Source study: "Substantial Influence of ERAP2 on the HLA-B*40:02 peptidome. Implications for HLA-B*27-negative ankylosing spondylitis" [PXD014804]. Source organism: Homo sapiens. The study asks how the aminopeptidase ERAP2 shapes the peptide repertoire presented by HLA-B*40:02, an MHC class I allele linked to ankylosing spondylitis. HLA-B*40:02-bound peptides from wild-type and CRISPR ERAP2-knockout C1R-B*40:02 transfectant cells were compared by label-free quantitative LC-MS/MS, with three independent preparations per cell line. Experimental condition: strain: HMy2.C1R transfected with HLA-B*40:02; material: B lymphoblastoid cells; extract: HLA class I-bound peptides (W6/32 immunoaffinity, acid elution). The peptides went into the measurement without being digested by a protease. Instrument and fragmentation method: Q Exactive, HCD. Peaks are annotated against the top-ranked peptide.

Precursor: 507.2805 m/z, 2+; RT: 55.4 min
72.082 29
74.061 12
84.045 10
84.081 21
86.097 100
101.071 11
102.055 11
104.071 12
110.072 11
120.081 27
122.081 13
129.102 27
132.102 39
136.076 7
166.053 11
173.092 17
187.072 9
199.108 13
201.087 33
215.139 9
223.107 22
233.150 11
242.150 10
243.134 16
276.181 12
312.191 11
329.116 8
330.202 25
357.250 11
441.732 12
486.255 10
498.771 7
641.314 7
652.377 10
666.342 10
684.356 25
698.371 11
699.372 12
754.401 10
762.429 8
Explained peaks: y1 at 132.102; y2 at 233.150; y3 at 330.202; b4 at 486.255; b6 at 684.356; b8++ at 441.732; y2-H2O at 215.139; y3-H2O at 312.191; b6-H2O at 666.342; precursor-NH3++ at 498.771; int(PT) at 199.108; Imm-V at 72.082; Imm-T at 74.061; Imm-E-H2O at 84.045; Imm-K-NH3 at 84.081; Imm-L/I at 86.097; Imm-E at 102.055
Sequences that fit: {"KEEVPTPTL": 0.99}
Mods: none; Error: +2.3 ppm; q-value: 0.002; From protein: DENN domain-containing protein 1A (DENND1A, Q8TEH3); Organism: Homo sapiens; Neutral mass: 1012.546 Da; Order not fixed by the main ion series: K1-V4, P5-T6